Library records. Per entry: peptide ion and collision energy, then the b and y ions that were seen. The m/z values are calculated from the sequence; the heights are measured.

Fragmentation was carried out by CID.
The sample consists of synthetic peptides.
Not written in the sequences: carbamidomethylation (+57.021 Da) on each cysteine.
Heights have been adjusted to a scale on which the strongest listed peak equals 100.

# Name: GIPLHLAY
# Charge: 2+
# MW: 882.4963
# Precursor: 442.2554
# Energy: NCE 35
171.113 ... 7 b2+
182.081 ... 36 y1+
253.118 ... 8 y2+
268.166 ... 2 b3+
351.719 ... 16 b7++
357.203 ... 100 y6++
366.202 ... 4 y3+
381.250 ... 2 b4+
503.261 ... 9 y4+
518.309 ... 13 b5+
616.345 ... 2 y5+
631.393 ... 9 b6+
702.430 ... 56 b7+
713.398 ... 24 y6+

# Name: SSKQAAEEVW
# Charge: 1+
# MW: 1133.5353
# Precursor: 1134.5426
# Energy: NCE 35
431.225 ... 4 b4+
502.262 ... 4 b5+
573.299 ... 7 b6+
702.342 ... 11 b7+
831.384 ... 19 b8+
832.384 ... 3 y7+
930.453 ... 100 b9+
960.479 ... 7 y8+

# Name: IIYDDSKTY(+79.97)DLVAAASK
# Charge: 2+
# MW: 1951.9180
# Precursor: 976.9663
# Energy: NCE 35
305.182 ... 7 y3+
376.219 ... 13 y4+
390.239 ... 2 b3+
447.256 ... 31 y5+
505.266 ... 3 b4+
509.236 ... 1 y9++
546.325 ... 10 y6+
559.760 ... 1 y10++
620.293 ... 13 b5+
623.808 ... 3 y11++
647.766 ... 5 b10++
659.409 ... 24 y7+
667.324 ... 17 y12++
704.308 ... 11 b11++
707.325 ... 5 b6+
724.837 ... 29 y13++
753.842 ... 12 b12++
774.436 ... 13 y8+
782.351 ... 23 y14++
789.360 ... 16 b13++
824.879 ... 6 b14++
835.420 ... 6 b7+
860.398 ... 5 b15++
863.882 ... 100 y15++
903.914 ... 7 b16++
920.424 ... 16 y16++
936.467 ... 18 b8+
1017.465 ... 10 y9+
1118.513 ... 31 y10+
1179.497 ... 4 b9+
1246.608 ... 10 y11+
1294.524 ... 21 b10+
1333.640 ... 36 y12+
1407.608 ... 8 b11+
1448.667 ... 9 y13+
1506.676 ... 20 b12+
1563.694 ... 4 y14+
1577.714 ... 8 b13+
1648.751 ... 11 b14+
1719.788 ... 10 b15+
1726.757 ... 2 y15+
1806.820 ... 1 b16+

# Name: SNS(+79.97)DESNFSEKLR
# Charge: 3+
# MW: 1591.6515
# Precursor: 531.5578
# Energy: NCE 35
175.119 ... 4 y1+
202.082 ... 19 b2+
208.653 ... 1 y3++
288.203 ... 4 y2+
316.690 ... 8 y5++
369.081 ... 10 b3+
390.224 ... 10 y6++
416.298 ... 7 y3+
447.246 ... 14 y7++
484.108 ... 6 b4+
490.762 ... 45 y8++
545.341 ... 5 y4+
555.283 ... 35 y9++
613.150 ... 40 b5+
632.373 ... 9 y5+
696.296 ... 100 y11++
700.182 ... 1 b6+
709.777 ... 4 b12++
753.317 ... 4 y12++
779.441 ... 2 y6+
814.225 ... 2 b7+